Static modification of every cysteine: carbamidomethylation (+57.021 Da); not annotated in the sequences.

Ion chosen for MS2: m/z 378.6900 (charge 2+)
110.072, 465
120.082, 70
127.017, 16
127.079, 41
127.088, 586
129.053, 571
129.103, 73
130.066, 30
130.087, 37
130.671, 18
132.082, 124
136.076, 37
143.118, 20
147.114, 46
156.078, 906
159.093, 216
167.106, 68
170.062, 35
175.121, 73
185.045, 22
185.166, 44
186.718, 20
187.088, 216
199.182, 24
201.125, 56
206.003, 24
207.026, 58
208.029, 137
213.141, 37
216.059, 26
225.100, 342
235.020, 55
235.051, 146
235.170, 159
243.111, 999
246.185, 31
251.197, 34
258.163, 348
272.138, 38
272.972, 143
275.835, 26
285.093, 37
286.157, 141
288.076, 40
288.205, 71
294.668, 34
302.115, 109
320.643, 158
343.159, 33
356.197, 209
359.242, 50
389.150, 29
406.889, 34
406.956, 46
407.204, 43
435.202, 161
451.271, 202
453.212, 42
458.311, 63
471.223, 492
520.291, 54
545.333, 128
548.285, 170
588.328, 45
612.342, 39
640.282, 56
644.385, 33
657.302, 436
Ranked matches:
- VWDISH (prob. 98%)
Formula: C35H49N9O10 | Matched intensity: 51% | Backbone bonds with an ion: 5 of 5 | Observed mass: 755.365 Da
Peak identities: Imm-H = 110.072, y1 = 156.078, Imm-W = 159.093, int IS = 201.125, y2-H2O = 225.100, y2 = 243.111, a2 = 258.163, b2 = 286.157, int WD = 302.115, y3 = 356.197, y4-H2O = 453.212, y4 = 471.223, y5 = 657.302

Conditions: The sample analysed here came from Homo sapiens. The fragmentation method was HCD.